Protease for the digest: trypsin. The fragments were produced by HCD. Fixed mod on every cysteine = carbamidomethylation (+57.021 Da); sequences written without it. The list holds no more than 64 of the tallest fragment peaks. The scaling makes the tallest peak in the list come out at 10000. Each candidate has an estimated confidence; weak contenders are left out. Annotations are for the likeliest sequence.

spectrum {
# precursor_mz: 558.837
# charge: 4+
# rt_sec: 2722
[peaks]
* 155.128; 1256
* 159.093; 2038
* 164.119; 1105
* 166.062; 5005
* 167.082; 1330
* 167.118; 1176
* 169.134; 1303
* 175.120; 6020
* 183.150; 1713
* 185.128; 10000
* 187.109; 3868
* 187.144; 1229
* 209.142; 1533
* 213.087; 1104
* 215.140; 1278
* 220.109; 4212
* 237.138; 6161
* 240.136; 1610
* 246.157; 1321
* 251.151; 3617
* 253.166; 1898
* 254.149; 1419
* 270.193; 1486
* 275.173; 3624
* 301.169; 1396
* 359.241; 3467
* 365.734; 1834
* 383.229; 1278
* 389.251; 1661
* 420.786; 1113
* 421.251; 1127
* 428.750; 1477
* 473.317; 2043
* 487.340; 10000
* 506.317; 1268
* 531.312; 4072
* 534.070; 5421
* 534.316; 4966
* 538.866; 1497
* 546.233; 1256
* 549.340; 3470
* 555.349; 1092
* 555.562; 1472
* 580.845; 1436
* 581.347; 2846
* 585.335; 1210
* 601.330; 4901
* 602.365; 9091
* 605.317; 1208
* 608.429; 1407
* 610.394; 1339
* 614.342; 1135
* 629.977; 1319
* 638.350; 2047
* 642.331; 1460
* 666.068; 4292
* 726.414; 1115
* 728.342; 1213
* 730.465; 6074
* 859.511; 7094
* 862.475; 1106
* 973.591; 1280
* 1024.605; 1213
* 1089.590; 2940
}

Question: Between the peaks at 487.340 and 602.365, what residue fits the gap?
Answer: Measured gap 115.025 versus residue mass 115.027: a match to aspartate (D).

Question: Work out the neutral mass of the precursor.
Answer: 2231.319 Da, calculated as (m/z − 1.00728) × 4.

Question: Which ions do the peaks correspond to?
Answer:
  175.120 y(1)
  246.157 y(2)
  359.241 y(3)
  487.340 y(4)
  602.365 y(5)
  730.465 y(6)
  365.734 y(6)^2
  859.511 y(7)
  580.845 y(10)^2
  638.350 y(11)^2
  666.068 y(17)^3
  534.070 y(18)^4
  237.138 b(2)
  506.317 b(4)
  585.335 y(5)-17
  421.251 y(7)-18^2
  209.142 a(2)
  534.316 y(18)^4 M+1

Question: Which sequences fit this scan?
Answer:
- VHLRPLKLDSTLEKDKLAR, almost certain, 99%